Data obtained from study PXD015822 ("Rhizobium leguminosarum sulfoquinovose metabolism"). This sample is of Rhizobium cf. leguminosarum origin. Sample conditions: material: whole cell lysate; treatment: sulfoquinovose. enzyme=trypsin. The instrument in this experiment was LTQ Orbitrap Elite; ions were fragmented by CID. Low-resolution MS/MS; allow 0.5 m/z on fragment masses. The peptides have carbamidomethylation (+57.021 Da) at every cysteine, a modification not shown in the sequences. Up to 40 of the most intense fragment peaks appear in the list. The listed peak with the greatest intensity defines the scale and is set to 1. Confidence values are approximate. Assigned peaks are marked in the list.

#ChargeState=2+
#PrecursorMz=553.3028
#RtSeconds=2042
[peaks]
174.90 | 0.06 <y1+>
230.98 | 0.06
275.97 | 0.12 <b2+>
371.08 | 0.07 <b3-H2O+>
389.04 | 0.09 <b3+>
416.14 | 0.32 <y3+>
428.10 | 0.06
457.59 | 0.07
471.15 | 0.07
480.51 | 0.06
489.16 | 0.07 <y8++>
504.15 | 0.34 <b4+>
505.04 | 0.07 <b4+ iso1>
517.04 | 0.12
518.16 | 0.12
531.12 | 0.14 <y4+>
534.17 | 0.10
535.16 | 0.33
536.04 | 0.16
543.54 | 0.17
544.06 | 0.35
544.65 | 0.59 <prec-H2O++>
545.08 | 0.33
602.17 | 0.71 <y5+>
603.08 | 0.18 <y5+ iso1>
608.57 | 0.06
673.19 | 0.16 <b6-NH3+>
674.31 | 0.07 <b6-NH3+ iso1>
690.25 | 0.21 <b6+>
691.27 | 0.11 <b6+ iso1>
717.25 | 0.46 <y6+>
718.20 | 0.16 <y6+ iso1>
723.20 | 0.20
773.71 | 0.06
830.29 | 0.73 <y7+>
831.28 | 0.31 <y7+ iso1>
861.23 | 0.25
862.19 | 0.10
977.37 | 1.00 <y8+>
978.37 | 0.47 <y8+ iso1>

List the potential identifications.
KFLDADQIR - 99%

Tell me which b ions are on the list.
b2, b3, b4 and b6.